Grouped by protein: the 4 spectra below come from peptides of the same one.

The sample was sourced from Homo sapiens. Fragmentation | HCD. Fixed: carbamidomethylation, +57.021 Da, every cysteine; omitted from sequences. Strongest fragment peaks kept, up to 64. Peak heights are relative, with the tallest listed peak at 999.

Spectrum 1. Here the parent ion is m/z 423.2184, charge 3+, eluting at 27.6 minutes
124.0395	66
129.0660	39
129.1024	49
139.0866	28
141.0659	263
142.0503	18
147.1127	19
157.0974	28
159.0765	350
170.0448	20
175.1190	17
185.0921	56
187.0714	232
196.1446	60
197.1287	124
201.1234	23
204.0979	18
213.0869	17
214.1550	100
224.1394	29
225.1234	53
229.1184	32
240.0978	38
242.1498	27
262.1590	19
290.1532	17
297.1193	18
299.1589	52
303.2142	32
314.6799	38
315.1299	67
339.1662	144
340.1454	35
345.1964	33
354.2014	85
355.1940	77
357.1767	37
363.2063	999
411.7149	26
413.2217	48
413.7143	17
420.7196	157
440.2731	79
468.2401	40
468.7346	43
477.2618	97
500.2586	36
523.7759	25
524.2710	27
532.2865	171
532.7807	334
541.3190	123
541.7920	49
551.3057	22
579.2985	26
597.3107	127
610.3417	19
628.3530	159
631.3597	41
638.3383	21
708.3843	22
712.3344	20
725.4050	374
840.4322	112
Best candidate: GEQIDPSTHRK
Reliability: very high, 99%
Ions assigned:
- 129.10: y1-H2O
- 147.11: y1
- 157.10: internal PS-CO
- 159.08: a2
- 185.09: internal PS
- 187.07: b2
- 201.12: internal ID-CO
- 213.09: internal DP
- 214.16: internal QI-CO
- 229.12: internal ID
- 242.15: internal QI
- 262.16: y4-H2O²⁺
- 297.12: b3-H2O
- 303.21: y2
- 314.68: y5²⁺
- 315.13: b3
- 354.20: y6-H2O²⁺
- 357.18: internal QID
- 363.21: y6²⁺
- 411.71: y7-H2O²⁺
- 420.72: y7²⁺
- 440.27: y3
- 477.26: y8²⁺
- 532.29: y9-H2O²⁺
- 532.78: y9-NH3²⁺
- 541.32: y4
- 579.30: internal PSTHR
- 610.34: y5-H2O
- 628.35: y5
- 708.38: y6-NH3
- 725.41: y6
- 840.43: y7

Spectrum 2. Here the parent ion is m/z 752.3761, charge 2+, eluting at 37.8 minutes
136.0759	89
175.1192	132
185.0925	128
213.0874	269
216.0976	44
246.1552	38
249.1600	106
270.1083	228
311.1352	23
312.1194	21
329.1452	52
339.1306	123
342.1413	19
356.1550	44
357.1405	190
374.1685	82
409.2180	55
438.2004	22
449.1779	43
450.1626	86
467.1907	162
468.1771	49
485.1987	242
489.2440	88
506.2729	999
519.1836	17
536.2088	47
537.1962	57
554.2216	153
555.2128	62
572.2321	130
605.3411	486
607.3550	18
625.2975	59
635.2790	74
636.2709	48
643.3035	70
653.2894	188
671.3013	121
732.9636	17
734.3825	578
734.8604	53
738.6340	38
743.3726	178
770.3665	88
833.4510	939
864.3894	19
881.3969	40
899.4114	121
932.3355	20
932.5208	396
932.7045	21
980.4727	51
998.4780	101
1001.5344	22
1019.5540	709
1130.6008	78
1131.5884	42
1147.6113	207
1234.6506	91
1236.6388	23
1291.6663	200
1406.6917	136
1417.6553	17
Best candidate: PDGSQSVVEVPYAR
Reliability: very high, 99%
Ions assigned:
- 136.08: imm. Y
- 175.12: y1
- 185.09: a2
- 213.09: b2
- 216.10: internal SQ
- 246.16: y2
- 270.11: b3
- 329.15: a4
- 339.13: b4-H2O
- 357.14: b4
- 409.22: y3
- 467.19: b5-H2O
- 468.18: b5-NH3
- 485.20: b5
- 489.24: y4-NH3
- 506.27: y4
- 554.22: b6-H2O
- 572.23: b6
- 605.34: y5
- 643.30: a7
- 653.29: b7-H2O
- 671.30: b7
- 734.38: y6
- 743.37: precursor-H2O²⁺
- 770.37: b8
- 833.45: y7
- 881.40: b9-H2O
- 899.41: b9
- 932.52: y8
- 980.47: b10-H2O
- 998.48: b10
- 1001.53: y9-H2O
- 1019.55: y9
- 1147.61: y10
- 1234.65: y11
- 1291.67: y12
- 1406.69: y13

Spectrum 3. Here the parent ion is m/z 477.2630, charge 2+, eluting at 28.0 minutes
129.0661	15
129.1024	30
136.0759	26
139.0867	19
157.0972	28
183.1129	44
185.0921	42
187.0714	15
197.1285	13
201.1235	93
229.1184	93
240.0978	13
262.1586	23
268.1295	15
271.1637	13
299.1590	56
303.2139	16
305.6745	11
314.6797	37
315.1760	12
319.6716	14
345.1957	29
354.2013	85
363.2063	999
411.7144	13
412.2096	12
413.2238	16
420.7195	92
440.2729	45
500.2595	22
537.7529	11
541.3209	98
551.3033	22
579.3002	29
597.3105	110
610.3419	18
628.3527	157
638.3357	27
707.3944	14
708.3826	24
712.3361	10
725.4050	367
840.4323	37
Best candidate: IDPSTHRK
Reliability: very high, 99%
Ions assigned:
- 129.10: y1-H2O
- 157.10: internal PS-CO
- 185.09: internal PS
- 201.12: a2
- 229.12: b2
- 262.16: y4-H2O²⁺
- 271.16: y4²⁺
- 303.21: y2
- 305.67: y5-H2O²⁺
- 314.68: y5²⁺
- 354.20: y6-H2O²⁺
- 363.21: y6²⁺
- 411.71: y7-H2O²⁺
- 412.21: y7-NH3²⁺
- 420.72: y7²⁺
- 440.27: y3
- 541.32: y4
- 579.30: internal PSTHR
- 610.34: y5-H2O
- 628.35: y5
- 707.39: y6-H2O
- 708.38: y6-NH3
- 725.41: y6
- 840.43: y7

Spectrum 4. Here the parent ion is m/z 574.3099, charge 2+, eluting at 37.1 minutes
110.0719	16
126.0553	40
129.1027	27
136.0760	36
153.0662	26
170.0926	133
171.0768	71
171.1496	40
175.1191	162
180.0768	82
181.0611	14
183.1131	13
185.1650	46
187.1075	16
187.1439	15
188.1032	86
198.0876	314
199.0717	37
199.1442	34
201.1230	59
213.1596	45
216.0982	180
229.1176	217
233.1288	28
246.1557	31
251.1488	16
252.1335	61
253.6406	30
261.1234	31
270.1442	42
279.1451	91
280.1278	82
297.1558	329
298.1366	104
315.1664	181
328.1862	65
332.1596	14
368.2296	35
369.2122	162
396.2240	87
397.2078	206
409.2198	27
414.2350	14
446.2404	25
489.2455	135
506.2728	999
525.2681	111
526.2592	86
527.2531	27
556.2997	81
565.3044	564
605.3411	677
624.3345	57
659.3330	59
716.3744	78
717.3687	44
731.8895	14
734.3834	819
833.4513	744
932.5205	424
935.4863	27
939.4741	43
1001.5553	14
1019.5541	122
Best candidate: QSVVEVPYAR
Reliability: very high, 99%
Ions assigned:
- 136.08: imm. Y
- 171.15: internal VV-CO
- 175.12: y1
- 187.11: internal SV
- 188.10: a2
- 198.09: b2-H2O
- 199.07: b2-NH3
- 199.14: internal VV
- 201.12: internal VE-CO
- 216.10: b2
- 229.12: internal VE
- 233.13: internal PY-CO
- 246.16: y2
- 261.12: internal PY
- 297.16: b3-H2O
- 298.14: b3-NH3
- 315.17: b3
- 328.19: internal VVE
- 332.16: internal PYA
- 396.22: b4-H2O
- 397.21: b4-NH3
- 409.22: y3
- 414.24: b4
- 489.25: y4-NH3
- 506.27: y4
- 525.27: b5-H2O
- 565.30: precursor-H2O²⁺
- 605.34: y5
- 624.33: b6-H2O
- 716.37: y6-H2O
- 734.38: y6
- 833.45: y7
- 932.52: y8
- 1019.55: y9

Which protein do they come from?
Protein canopy homolog 2 (CNPY2, Q9Y2B0).

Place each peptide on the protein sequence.
PDGSQSVVEVPYAR (60-73), QSVVEVPYAR (64-73), GEQIDPSTHRK (93-103), IDPSTHRK (96-103).

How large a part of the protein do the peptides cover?
14%, that is 25 of 182 residues.